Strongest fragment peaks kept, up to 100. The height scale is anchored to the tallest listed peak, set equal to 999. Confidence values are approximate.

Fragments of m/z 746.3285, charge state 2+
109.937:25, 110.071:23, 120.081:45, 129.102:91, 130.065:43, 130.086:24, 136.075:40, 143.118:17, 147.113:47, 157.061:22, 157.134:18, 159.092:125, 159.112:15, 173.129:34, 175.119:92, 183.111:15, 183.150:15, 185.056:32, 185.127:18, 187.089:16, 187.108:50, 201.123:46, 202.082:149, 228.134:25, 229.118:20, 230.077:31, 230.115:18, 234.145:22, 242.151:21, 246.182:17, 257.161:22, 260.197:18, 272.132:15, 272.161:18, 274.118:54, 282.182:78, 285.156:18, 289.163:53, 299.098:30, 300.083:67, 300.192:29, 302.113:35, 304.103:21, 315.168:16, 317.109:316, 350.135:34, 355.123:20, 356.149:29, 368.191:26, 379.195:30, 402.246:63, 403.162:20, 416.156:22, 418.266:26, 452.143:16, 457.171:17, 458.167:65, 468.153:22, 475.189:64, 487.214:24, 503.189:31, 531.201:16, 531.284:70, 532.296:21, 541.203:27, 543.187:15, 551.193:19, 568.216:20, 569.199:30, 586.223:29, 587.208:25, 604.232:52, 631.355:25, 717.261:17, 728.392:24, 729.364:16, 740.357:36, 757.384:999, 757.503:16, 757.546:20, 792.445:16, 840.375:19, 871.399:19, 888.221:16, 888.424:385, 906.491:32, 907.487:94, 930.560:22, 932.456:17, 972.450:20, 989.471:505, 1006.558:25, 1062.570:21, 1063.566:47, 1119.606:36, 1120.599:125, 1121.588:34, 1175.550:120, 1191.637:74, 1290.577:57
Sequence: SNDWTMPEEINR
Confidence: 99%
Modifications: none | Elemental formula: C62H94N18O23S | Mass error: -2.4 ppm | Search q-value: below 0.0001 | Neutral mass: 1490.642 Da | Order not fixed by the main ion series: S1-N2, P7-E8
Annotation:
W immonium: 159.09
y1+: 175.12
b2-NH3+: 185.06
b2+: 202.08
int. IN: 228.13
int. ND: 230.08
y2-NH3+: 272.13
int. DW-CO: 274.12
y2+: 289.16
b3-H2O+: 299.10
b3-NH3+: 300.08
int. DW: 302.11
b3+: 317.11
y6++: 379.20
y3+: 402.25
int. DWT: 403.16
int. NDW: 416.16
b4+: 503.19
y4+: 531.28
b5-H2O+: 586.22
b5-NH3+: 587.21
b5+: 604.23
b6-H2O+: 717.26
y6-NH3+: 740.36
y6+: 757.38
y7-NH3+: 871.40
y7+: 888.42
y8-NH3+: 972.45
y8+: 989.47
y9+: 1175.55
y10+: 1290.58

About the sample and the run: Sample source (organism): Maribacter sp. MAR_2009_72. Proteins were proteolysed with trypsin. Instrument: Q Exactive HF, HCD.